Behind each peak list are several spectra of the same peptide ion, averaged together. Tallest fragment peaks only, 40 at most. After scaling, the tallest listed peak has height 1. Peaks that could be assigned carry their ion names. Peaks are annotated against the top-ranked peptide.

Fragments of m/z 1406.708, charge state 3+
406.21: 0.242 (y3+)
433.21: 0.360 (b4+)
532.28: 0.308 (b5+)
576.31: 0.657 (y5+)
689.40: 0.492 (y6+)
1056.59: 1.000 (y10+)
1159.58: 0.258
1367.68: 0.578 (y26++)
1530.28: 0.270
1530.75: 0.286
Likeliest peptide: FGVEVIAETNVPLDPN(+0.98)VHQAIAMVESDDVAPGNVLGIMQK [0.60]

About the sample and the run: Organism: Escherichia coli. Precursors were fragmented using HCD.